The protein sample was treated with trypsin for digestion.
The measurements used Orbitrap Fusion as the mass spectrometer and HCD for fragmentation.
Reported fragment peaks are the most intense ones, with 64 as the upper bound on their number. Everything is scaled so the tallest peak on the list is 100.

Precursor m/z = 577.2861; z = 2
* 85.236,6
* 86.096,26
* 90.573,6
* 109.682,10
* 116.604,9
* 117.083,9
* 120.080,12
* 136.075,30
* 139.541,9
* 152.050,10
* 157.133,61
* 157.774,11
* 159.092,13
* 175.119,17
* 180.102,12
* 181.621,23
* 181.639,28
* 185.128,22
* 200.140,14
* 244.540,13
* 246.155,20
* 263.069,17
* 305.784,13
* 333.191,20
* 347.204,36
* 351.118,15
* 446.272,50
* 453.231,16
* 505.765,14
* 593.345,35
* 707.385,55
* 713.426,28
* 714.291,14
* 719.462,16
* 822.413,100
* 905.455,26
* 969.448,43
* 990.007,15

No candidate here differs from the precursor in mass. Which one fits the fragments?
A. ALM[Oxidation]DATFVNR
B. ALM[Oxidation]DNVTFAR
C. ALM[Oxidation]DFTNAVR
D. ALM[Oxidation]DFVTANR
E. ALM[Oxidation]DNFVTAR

Chosen: E (ALM[Oxidation]DNFVTAR).

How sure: 99%
Ions assigned: {"immonium L/I": 86.096, "immonium F": 120.080, "a2": 157.133, "y1": 175.119, "b2": 185.128, "y2": 246.155, "M[Oxidation]D internal": 263.069, "y3": 347.204, "y4": 446.272, "y5": 593.345, "y6": 707.385, "y7": 822.413, "y8": 969.448}